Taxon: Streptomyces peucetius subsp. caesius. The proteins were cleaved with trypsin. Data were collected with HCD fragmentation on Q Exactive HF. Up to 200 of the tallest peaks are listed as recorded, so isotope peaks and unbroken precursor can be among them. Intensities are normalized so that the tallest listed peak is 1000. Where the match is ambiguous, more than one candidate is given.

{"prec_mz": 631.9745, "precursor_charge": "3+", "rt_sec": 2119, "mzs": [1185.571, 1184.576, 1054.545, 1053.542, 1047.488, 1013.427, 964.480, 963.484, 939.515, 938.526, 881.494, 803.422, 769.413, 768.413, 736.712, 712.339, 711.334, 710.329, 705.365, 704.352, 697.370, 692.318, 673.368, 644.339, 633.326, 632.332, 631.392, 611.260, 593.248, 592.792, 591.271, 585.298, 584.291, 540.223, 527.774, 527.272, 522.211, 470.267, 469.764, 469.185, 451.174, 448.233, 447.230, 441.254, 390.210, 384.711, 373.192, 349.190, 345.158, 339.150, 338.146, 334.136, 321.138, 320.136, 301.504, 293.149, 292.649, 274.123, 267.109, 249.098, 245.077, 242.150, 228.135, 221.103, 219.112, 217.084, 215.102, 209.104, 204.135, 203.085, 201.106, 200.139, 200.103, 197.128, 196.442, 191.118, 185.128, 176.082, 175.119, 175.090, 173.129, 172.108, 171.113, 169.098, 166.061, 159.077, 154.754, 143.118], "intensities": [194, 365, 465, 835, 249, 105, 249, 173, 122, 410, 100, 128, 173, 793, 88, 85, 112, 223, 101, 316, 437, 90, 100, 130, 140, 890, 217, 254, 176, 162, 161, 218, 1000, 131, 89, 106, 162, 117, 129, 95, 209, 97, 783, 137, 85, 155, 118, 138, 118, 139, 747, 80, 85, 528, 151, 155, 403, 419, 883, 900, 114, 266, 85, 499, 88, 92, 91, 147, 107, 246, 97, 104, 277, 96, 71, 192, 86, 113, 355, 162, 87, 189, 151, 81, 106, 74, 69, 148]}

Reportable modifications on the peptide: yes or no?
The answer is yes: deamidation on N9.

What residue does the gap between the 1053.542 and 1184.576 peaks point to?
They sit 131.034 apart, and that matches methionine (M) (residue mass 131.040).

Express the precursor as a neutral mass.
Computed: 1892.902 Da. Method: (m/z − 1.00728) × 3.

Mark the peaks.
175.119 -> y1 +R, 390.210 -> y3 +NT, 447.230 -> y4 +G, 584.291 -> y5 +H, 292.649 -> y5(2+), 697.370 -> y6 +L, 349.190 -> y6(2+), 768.413 -> y7 +A, 384.711 -> y7(2+), 881.494 -> y8 +I, 441.254 -> y8(2+), 938.526 -> y9 +G, 469.764 -> y9(2+), 1053.542 -> y10 +N(+0.98), 527.272 -> y10(2+), 1184.576 -> y11 +M, 592.792 -> y11(2+), 267.109 -> b2 +EH, 338.146 -> b3 +A, 469.185 -> b4 +M, 540.223 -> b5 +A, 611.260 -> b6 +A, 710.329 -> b7 +V, 1013.427 -> b10 +MN(+0.98)G, 704.352 -> y14-18(2+), 249.098 -> b2-18, 320.136 -> b3-18, 451.174 -> b4-18, 522.211 -> b5-18, 593.248 -> b6-18, 692.318 -> b7-18, 143.118 -> internal AV-28, 171.113 -> internal AV, 175.090 -> internal AM-28, 185.128 -> internal IA, 203.085 -> internal AM, 209.104 -> internal HA, 242.150 -> internal AAV, 274.123 -> internal AMA, 345.158 -> internal AMAA, 373.192 -> internal MAAV, 293.149 -> y5(2+) isotope, 321.138 -> b3-18 isotope, 339.150 -> b3 isotope, 448.233 -> y4 isotope, 470.267 -> y9(2+) isotope, 527.774 -> y10(2+) isotope, 585.298 -> y5 isotope, 711.334 -> b7 isotope, 712.339 -> b7 2nd isotope, 769.413 -> y7 isotope, 1054.545 -> y10 isotope, 1185.571 -> y11 isotope

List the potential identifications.
  EHAMAAVMN(+0.98)GIALHGNTR [99%]

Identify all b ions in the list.
b2, b3, b4, b5, b6, b7 and b10.

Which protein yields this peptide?
Transketolase (tkt, A0ABY6I696), residues 435 to 452.